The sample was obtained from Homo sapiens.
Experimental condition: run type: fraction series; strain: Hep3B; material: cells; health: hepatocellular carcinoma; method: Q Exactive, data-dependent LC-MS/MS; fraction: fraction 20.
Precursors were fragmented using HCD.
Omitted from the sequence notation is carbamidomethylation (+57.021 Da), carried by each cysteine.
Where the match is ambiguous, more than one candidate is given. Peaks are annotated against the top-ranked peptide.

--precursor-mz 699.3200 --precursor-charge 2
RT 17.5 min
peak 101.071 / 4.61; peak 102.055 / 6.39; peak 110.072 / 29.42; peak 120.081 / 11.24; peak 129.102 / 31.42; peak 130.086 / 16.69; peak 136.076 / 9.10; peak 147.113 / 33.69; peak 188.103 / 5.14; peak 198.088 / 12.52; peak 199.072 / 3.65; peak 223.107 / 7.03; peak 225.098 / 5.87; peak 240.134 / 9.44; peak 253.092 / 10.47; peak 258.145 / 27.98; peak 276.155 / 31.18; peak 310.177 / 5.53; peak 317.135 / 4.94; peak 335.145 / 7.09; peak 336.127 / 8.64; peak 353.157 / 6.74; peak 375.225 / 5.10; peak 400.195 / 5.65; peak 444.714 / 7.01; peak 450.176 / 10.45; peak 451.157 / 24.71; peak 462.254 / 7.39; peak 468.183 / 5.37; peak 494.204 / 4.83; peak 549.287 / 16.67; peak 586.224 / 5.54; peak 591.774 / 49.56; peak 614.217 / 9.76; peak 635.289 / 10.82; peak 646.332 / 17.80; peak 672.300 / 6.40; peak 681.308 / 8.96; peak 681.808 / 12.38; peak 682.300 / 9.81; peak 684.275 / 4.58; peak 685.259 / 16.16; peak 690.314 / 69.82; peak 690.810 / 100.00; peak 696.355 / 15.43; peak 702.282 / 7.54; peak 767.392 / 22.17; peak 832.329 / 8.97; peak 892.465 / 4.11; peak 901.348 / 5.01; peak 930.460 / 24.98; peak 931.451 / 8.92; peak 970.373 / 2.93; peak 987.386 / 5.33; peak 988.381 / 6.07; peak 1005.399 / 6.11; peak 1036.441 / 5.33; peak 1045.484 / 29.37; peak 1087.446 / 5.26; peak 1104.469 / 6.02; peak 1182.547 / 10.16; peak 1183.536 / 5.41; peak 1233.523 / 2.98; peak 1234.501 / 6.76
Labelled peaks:
y1 +K 147.113
y2 +E 276.155
y3 +V 375.225
y4 +S 462.254
y5 +S 549.287
y6 +F 696.355
y7 +A 767.392
y8 +Y 930.460
y9 +D 1045.484
y10 +H 1182.547
y10++ 591.774
y11++ +S 635.289
b3 +QSH 353.157
b4 +D 468.183
b6 +YA 702.282
y1-H2O 129.102
y1-NH3 130.086
y2-H2O 258.145
b2-H2O 198.088
b2-NH3 199.072
b3-H2O 335.145
b3-NH3 336.127
b4-H2O 450.176
b4-NH3 451.157
b5-NH3 614.217
b6-H2O 684.275
b6-NH3 685.259
b7-NH3 832.329
b9-H2O 1005.399
b10-H2O 1104.469
b11-H2O 1233.523
b11-NH3 1234.501
a1 101.071
a2 188.103
parent-H2O++ 690.314
parent-NH3++ 690.810
internal-SH 225.098
internal-HD 253.092
E immonium 102.055
H immonium 110.072
F immonium 120.081
Y immonium 136.076
ID: QSHDYAFSSVEK
Confidence: secure, 99%
Calculated monoisotopic mass: 1396.6259 Da; Error: -0.3 ppm; Source protein: Prenylcysteine oxidase 1 (PCYOX1, Q9UHG3); Taxon: Homo sapiens; Observed mass: 1396.625 Da; Order not shown by the fragments: none